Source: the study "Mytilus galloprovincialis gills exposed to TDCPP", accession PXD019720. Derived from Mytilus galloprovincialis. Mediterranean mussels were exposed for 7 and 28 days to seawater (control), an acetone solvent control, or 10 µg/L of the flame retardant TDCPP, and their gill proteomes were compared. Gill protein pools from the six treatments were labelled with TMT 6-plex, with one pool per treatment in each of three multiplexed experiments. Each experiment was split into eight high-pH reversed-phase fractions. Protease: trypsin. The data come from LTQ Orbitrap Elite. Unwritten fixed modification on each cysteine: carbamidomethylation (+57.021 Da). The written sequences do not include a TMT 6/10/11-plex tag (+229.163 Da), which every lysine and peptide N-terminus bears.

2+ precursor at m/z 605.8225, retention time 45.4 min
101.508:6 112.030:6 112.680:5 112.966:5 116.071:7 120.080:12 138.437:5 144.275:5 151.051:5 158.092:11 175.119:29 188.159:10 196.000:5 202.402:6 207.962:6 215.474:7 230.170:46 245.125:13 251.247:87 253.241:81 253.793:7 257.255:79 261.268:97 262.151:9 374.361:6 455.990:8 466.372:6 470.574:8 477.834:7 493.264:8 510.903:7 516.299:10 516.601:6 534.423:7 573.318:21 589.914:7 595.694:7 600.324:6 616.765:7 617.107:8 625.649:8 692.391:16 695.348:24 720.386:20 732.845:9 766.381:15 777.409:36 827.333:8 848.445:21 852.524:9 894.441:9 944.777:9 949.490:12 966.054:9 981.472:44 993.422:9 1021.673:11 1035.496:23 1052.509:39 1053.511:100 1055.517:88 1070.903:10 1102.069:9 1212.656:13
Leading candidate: SQAGFGATSR (prob. 99%)
Molecular formula: C48[13C]4H84N15[15N]O17
Monoisotopic mass: 1209.6305 Da
Error: -0.0 ppm
Bond coverage: 9 of 9
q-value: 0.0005
Precursor neutral mass: 1209.630 Da
Order not shown by the fragments: none
Peak identities:
101.508 6 ?
112.030 6 ?
112.680 5 ?
112.966 5 ?
116.071 7 ?
120.080 12 imm. F
138.437 5 ?
144.275 5 ?
151.051 5 ?
158.092 11 y1-NH3
175.119 29 y1
188.159 10 ?
196.000 5 ?
202.402 6 ?
207.962 6 ?
215.474 7 ?
230.170 46 whole tag
245.125 13 y2-NH3
251.247 87 ?
253.241 81 ?
253.793 7 ?
257.255 79 ?
261.268 97 ?
262.151 9 y2
374.361 6 ?
455.990 8 ?
466.372 6 ?
470.574 8 ?
477.834 7 ?
493.264 8 ?
510.903 7 ?
516.299 10 b3
516.601 6 ?
534.423 7 ?
573.318 21 b4
589.914 7 ?
595.694 7 ?
600.324 6 ?
616.765 7 ?
617.107 8 ?
625.649 8 ?
692.391 16 a5
695.348 24 y7
720.386 20 b5
732.845 9 ?
766.381 15 y8
777.409 36 b6
827.333 8 ?
848.445 21 b7
852.524 9 ?
894.441 9 y9
944.777 9 ?
949.490 12 b8
966.054 9 ?
981.472 44 ?
993.422 9 ?
1021.673 11 ?
1035.496 23 ?
1052.509 39 ?
1053.511 100 ?
1055.517 88 ?
1070.903 10 ?
1102.069 9 ?
1212.656 13 ?